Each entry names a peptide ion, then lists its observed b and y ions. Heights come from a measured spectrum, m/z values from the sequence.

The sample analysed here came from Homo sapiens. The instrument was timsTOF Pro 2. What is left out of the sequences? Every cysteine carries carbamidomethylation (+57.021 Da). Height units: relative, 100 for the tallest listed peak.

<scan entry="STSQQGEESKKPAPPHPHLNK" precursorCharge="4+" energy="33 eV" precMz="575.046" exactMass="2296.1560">
<productMz>304.679 374.240 404.178 470.262 511.299 554.307 608.352 618.354 745.410 790.439 842.463 883.471 939.516 947.500 1010.553 1107.606</productMz>
<intensity>78 28 40 100 40 71 62 4 25 34 16 30 51 38 5 30</intensity>
<ann>"y5++" "y3" "b4" "y8++" "y4" "y10++" "y5" "y11++" "y6" "y14++" "y7" "y16++" "y8" "y17++" "y9" "y10"</ann>
</scan>

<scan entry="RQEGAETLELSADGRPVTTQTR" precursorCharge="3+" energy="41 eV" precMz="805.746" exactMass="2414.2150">
<productMz>508.286 564.288 565.799 606.321 671.311 701.376 802.442 807.398 872.963 885.442 955.982 1001.514 1014.485 1015.564 1121.059 1288.660 1400.665 1457.687</productMz>
<intensity>100 61 67 32 71 40 26 44 37 32 43 52 32 38 35 21 18 58</intensity>
<ann>"y9++" "b10++" "y10++" "y5" "b6" "y13++" "y7" "b15++" "y16++" "b8" "b18++" "y19++" "b9" "y9" "b21++" "y12" "b13" "b14"</ann>
</scan>

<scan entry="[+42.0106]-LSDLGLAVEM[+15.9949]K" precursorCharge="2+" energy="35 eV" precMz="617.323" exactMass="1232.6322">
<productMz>243.134 528.266 593.296 706.380 763.402 876.486 991.513</productMz>
<intensity>89 77 49 64 26 31 100</intensity>
<ann>"b2" "b5" "y5" "y6" "y7" "y8" "y9"</ann>
</scan>

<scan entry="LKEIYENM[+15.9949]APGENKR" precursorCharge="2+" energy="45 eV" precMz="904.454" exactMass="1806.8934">
<productMz>371.229 484.313 647.376 700.374 771.411 776.419 890.462 918.446 1032.489 1037.497 1108.534 1161.532</productMz>
<intensity>42 67 45 100 40 55 44 26 78 24 40 66</intensity>
<ann>"b3" "b4" "b5" "y6" "y7" "b6" "b7" "y8" "y9" "b8" "b9" "y10"</ann>
</scan>

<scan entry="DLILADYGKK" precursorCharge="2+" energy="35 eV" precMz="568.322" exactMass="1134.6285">
<productMz>229.118 332.229 342.202 455.286 495.293 610.320 641.350 681.357 794.441 907.525 1020.609</productMz>
<intensity>51 59 64 84 100 65 30 99 81 69 7</intensity>
<ann>"b2" "y3" "b3" "b4" "y4" "y5" "b6" "y6" "y7" "y8" "y9"</ann>
</scan>

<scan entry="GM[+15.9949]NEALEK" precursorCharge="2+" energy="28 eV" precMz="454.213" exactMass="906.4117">
<productMz>276.155 319.107 389.239 448.150 460.277 589.319 703.362 761.313</productMz>
<intensity>72 77 100 99 72 94 69 59</intensity>
<ann>"y2" "b3" "y3" "b4" "y4" "y5" "y6" "b7"</ann>
</scan>

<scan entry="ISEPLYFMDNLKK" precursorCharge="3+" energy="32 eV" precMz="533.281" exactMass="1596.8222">
<productMz>427.219 502.335 540.303 586.313 617.362 634.839 703.366 748.402 895.471 1058.534 1171.618</productMz>
<intensity>82 64 100 78 93 69 67 41 80 59 46</intensity>
<ann>"b4" "y4" "b5" "y9++" "y5" "y10++" "b6" "y6" "y7" "y8" "y9"</ann>
</scan>

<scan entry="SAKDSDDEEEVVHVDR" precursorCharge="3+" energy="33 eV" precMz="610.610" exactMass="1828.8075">
<productMz>489.230 526.273 625.342 671.299 714.815 719.284 724.410 836.376 977.369 1205.480</productMz>
<intensity>41 92 20 100 27 10 70 54 51 45</intensity>
<ann>"b5" "y4" "y5" "y11++" "y12++" "b7" "y6" "y14++" "b9" "b11"</ann>
</scan>

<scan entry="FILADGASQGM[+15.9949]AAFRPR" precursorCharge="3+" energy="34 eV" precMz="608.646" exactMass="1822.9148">
<productMz>272.172 525.269 725.846 776.882 782.388 1107.514 1178.551</productMz>
<intensity>42 56 58 59 100 54 31</intensity>
<ann>"y2" "y9++" "y14++" "b15++" "y15++" "b11" "b12"</ann>
</scan>

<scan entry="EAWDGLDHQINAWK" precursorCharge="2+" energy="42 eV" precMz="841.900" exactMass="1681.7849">
<productMz>333.192 502.193 518.272 559.215 631.356 759.415 787.326 896.474 924.385 1011.501 1052.443 1124.585 1165.527 1181.606 1279.570 1296.633 1350.607 1536.687</productMz>
<intensity>56 45 100 8 38 46 20 28 40 71 48 78 50 8 44 47 43 45</intensity>
<ann>"y2" "b4" "y4" "b5" "y5" "y6" "b7" "y7" "b8" "y8" "b9" "y9" "b10" "y10" "b11" "y11" "b12" "b13"</ann>
</scan>

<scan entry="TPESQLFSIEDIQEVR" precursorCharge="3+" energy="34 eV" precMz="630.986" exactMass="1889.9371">
<productMz>531.289 543.241 644.373 656.325 759.400 888.442 890.425 1001.526</productMz>
<intensity>60 27 100 63 98 41 47 49</intensity>
<ann>"y4" "b5" "y5" "b6" "y6" "y7" "b8" "y8"</ann>
</scan>

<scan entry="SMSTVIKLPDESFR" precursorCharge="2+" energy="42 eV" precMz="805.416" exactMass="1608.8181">
<productMz>306.112 506.228 538.262 619.312 653.289 747.407 750.342 860.491 863.426 991.521 1072.571 1104.605</productMz>
<intensity>36 64 100 81 61 66 70 47 54 48 53 42</intensity>
<ann>"b3" "b5" "y4" "b6" "y5" "b7" "y6" "b8" "y7" "y8" "b10" "y9"</ann>
</scan>

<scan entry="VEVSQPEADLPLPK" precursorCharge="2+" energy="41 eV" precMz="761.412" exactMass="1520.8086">
<productMz>229.118 244.166 328.187 357.250 415.219 454.302 543.277 567.386 640.330 682.413 753.451 840.410 882.493 955.437 979.546 1068.521 1107.604 1194.636 1278.658 1293.705</productMz>
<intensity>54 34 81 44 14 51 12 6 45 46 23 45 19 38 100 18 40 51 37 36</intensity>
<ann>"b2" "y2" "b3" "y3" "b4" "y4" "b5" "y5" "b6" "y6" "y7" "b8" "y8" "b9" "y9" "b10" "y10" "y11" "b12" "y12"</ann>
</scan>